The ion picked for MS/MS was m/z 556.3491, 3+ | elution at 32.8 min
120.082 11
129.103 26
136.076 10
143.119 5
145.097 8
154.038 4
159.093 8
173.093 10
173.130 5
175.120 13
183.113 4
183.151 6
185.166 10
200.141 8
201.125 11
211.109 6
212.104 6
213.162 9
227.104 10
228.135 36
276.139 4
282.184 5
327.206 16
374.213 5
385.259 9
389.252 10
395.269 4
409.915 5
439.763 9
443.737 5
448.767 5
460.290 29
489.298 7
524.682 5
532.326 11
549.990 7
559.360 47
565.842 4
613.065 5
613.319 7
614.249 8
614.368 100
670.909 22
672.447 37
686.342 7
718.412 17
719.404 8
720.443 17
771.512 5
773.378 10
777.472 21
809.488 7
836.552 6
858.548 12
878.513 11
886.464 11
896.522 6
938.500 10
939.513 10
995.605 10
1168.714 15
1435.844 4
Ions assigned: 175.120 y1+, 389.252 y3+, 460.290 y4+, 559.360 y5+, 672.447 y6+, 771.512 y7+, 858.548 y8+, 1168.714 y11+, 777.472 y15++, 201.125 b2+, 809.488 b8+, 896.522 b9+, 448.767 b9++, 995.605 b10+, 183.113 b2-H2O+, 878.513 b9-H2O+, 439.763 b9-H2O++, 489.298 b10-H2O++, 173.130 a2+
Peptide call: LSGLKPNVSVLVATIR
ID confidence: 99%
PTMs: none
Explained intensity: 34%
From protein: Formate--tetrahydrofolate ligase (fhs, A0A8S0VVP6)
Species: Acididesulfobacillus acetoxydans
Residues whose order the peaks leave open: G3-K5, P6-V8, T14-I15
Probably co-isolated: ATGYWFPLR/2 at m/z 555.80, with 173.093 b2+, 385.259 y3+, 532.326 y4+, 718.412 y5+, 938.500 y7+

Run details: Sampled organism(s): Acididesulfobacillus acetoxydans. The sample: strain: DSM 29876; material: cells; medium: anoxic basal medium with glycerol and yeast extract; time: mid-exponential phase; treatment: nitrate as electron acceptor (20 mM nitrate). The sample was digested using trypsin. The peptide ions were fragmented by HCD; the mass spectrometer was Orbitrap Exploris 480.